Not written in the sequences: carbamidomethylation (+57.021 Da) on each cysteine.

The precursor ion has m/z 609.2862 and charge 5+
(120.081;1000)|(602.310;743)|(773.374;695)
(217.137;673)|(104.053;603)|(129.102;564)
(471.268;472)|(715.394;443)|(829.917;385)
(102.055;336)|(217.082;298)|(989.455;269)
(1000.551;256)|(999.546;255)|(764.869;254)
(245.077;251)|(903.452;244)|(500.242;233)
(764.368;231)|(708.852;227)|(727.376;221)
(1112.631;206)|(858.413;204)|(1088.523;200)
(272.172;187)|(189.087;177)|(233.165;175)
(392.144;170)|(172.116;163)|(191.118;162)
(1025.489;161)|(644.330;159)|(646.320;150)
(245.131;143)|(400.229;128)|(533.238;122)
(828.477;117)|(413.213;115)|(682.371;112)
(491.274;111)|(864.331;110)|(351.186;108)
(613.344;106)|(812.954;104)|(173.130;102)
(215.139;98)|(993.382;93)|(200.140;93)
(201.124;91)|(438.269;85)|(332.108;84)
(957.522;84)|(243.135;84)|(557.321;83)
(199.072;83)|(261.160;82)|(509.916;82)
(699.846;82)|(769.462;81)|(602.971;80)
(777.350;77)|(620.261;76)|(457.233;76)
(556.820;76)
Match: MIKEGSMSEDEFIEEAKVMMNLSHEK, 0.99
Molecular formula: C128H208N32O45S4
Calculated mass: 3041.3854 Da
Precursor error: +3.0 ppm
Share of listed intensity explained: 65%
Protein match: Tyrosine-protein kinase BTK (BTK, Q06187)
Protein positions: 431-456
Labelled peaks: 102.055 is immonium E; 104.053 is immonium M; 120.081 is immonium F; 129.102 is y1-H2O; 173.130 is int LS-CO; 189.087 is int SE-CO; 199.072 is int SE-H2O; 200.140 is int AK; 201.124 is int LS; 215.139 is int IE-CO; 217.082 is int SE; 217.137 is a2; 233.165 is int FI-CO; 243.135 is int IE; 245.077 is int ED; 245.131 is b2; 261.160 is int FI; 332.108 is int SED; 392.144 is int DEF; 413.213 is y3; 500.242 is y4; 644.330 is y11++; 646.320 is b6; 699.846 is y12-H2O++; 708.852 is y12++; 727.376 is y6; 764.368 is y13-H2O++; 764.869 is y13-NH3++; 773.374 is y13++; 829.917 is y14++; 858.413 is y7; 903.452 is y15++; 989.455 is y8; 1025.489 is y17++; 1088.523 is y9

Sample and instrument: Organism(s): Homo sapiens. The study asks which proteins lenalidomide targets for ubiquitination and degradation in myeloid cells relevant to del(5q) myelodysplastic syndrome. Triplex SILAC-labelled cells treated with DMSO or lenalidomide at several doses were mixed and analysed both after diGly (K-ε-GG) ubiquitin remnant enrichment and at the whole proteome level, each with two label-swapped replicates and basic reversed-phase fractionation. Cleaved with trypsin. Fragmented by HCD.